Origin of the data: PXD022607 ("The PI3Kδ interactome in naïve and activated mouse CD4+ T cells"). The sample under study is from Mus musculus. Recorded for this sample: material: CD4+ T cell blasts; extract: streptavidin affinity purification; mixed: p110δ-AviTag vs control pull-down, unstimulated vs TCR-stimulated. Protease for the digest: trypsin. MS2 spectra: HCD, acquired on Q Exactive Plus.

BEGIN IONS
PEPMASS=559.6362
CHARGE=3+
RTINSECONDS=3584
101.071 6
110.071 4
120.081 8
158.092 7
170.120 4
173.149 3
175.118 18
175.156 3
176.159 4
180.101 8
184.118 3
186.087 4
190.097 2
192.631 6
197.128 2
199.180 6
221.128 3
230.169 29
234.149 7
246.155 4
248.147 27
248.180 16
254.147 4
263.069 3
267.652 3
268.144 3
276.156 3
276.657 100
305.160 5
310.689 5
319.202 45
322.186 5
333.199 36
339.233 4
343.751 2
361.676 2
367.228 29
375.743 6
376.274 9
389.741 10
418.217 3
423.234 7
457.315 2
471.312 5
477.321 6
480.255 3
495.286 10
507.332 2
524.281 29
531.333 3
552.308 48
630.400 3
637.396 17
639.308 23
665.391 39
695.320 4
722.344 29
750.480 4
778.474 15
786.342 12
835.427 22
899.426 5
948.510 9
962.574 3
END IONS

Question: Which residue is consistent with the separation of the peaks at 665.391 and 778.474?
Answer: The observed gap, 113.083, agrees with the residue mass of leucine or isoleucine (L/I), 113.084.

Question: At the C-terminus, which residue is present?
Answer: Arginine (R)

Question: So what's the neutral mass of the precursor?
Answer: Neutral mass = 3 × (m/z − 1.00728) = 1675.887 Da.

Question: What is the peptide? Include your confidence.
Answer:
1. [+229.1629]-HQGLLLM[+15.9949]DTTFR 99%

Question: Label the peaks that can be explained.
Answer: 175.118 y_1 | 322.186 y_2 | 423.234 y_3 | 524.281 y_4 | 639.308 y_5 | 786.342 y_6 | 899.426 y_7 | 367.228 b_1 | 184.118 b_1 2+ | 495.286 b_2 | 248.147 b_2 2+ | 552.308 b_3 | 276.657 b_3 2+ | 665.391 b_4 | 333.199 b_4 2+ | 778.474 b_5 | 389.741 b_5 2+ | 158.092 y_1-NH3 | 305.160 y_2-NH3 | 722.344 y_6-CH4SO | 835.427 y_7-CH4SO | 948.510 y_8-CH4SO | 267.652 b_3-H2O 2+ | 268.144 b_3-NH3 2+ | 339.233 a_1 | 637.396 a_4 | 750.480 a_5 | 186.087 internal-QG | 263.069 internal-M[+15.9949]D | 101.071 imm Q | 110.071 imm H | 120.081 imm F | 230.169 cleaved tag

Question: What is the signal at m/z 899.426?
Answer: m/z 899.426 = y_7; the last 7 residues (LMDTTFR), charge 1+.

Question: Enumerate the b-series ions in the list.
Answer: b1, b2, b3, b4 and b5.

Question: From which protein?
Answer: Pyruvate carboxylase, mitochondrial (Pc, Q05920), residues 560 to 571 (shared; other genes: 1).